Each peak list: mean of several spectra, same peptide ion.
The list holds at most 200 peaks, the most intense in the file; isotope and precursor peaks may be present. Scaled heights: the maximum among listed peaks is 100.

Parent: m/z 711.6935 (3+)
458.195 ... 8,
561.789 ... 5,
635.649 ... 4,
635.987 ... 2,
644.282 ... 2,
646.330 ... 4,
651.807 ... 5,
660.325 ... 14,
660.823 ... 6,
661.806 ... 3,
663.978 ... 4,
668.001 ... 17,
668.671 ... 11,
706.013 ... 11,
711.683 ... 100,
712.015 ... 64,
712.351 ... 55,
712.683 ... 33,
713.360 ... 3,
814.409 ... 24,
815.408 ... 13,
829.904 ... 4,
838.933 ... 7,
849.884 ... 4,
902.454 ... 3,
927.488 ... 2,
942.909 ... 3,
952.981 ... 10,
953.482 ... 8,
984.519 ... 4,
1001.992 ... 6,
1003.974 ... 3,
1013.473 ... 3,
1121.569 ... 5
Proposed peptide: MPTQQGQLQHGLPFTQHGK
Confidence in the match: 90%
Elemental formula: C93H145N29O27S; Matched intensity: 87%; Backbone bonds with an ion: 8 of 18; Residues whose order the peaks leave open: Q5-Q9, P13-K19
Fragment matches:
458.195	b4
635.649	y17+++
635.987	y17+++ isotope
651.807	b12-NH3++
660.325	b12++
660.823	b12++ isotope
668.001	y18+++
706.013	prec-NH3+++
711.683	prec+++
712.015	prec+++ isotope
712.351	prec+++ 2nd isotope
712.683	prec+++ 3rd isotope
814.409	y7
815.408	y7 isotope
829.904	y15-NH3++
902.454	y16++
927.488	y8
952.981	y17++
953.482	y17++ isotope
984.519	y9
1121.569	y10

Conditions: Source organism: Zea mays. For these spectra the fragmentation method was CID.